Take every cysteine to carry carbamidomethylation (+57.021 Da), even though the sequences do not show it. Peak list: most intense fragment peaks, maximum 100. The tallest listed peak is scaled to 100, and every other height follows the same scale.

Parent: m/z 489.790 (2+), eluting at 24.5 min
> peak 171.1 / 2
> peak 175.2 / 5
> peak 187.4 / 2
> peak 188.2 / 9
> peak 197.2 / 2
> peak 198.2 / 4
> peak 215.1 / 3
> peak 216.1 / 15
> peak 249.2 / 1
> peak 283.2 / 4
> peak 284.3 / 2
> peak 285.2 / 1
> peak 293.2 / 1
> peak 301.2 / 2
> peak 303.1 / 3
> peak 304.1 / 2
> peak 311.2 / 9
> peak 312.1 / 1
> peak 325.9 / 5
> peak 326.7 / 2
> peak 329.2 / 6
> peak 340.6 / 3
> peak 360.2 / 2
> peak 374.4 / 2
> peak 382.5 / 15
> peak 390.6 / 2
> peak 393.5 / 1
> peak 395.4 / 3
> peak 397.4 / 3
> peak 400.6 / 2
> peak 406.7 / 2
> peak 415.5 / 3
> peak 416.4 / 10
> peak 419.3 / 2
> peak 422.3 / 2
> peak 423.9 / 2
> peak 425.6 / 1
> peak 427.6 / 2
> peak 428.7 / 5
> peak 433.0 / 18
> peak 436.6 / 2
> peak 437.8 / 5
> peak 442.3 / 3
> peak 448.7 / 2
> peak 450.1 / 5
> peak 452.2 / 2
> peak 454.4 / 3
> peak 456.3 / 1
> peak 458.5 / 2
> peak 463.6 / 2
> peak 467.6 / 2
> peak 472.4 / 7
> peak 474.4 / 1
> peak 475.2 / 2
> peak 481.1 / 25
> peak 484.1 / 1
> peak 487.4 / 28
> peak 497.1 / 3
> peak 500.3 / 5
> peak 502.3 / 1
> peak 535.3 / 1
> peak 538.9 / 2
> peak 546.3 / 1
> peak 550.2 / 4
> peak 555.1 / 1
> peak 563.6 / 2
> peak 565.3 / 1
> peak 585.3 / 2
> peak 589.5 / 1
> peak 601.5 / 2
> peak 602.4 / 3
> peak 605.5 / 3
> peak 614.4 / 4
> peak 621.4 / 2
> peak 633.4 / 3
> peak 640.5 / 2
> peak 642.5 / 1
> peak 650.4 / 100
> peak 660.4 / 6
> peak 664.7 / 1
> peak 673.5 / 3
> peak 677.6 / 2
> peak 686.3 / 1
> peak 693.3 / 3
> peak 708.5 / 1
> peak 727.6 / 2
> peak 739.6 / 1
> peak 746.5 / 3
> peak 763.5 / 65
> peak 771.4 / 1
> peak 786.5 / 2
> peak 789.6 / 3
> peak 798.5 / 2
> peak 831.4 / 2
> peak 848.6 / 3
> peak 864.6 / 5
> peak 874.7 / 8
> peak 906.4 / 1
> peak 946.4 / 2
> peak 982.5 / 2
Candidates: {"NTLYAIKR": "99%"}
Theoretical neutral mass: 977.5658 Da | Bond coverage: 7 of 7 | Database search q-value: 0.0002 | Neutral mass: 977.565 Da
Peaks accounted for:
* 175.2 = y1
* 188.2 = a2
* 198.2 = b2-H2O
* 216.1 = b2
* 301.2 = a3
* 303.1 = y2
* 311.2 = b3-H2O
* 329.2 = b3
* 382.5 = y6 2+
* 416.4 = y3
* 433.0 = y7 2+
* 481.1 = precursor-H2O 2+
* 487.4 = y4
* 633.4 = y5-NH3
* 650.4 = y5
* 746.5 = y6-NH3
* 763.5 = y6
* 864.6 = y7

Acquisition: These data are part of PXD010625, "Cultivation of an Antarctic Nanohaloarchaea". Recorded for this sample: run type: fraction series; organism: Candidatus Nanohaloarchaeum antarcticus with Halorubrum lacusprofundi (enrichment co-culture); material: cells (whole cell protein extract); extract: SDS-PAGE gel slice, in-gel trypsin digest; fraction: gel slice 95-175 kDa. Protease: trypsin. Instrument | Orbitrap Fusion Lumos. Fragments were measured at unit resolution, so match them within 0.5 m/z.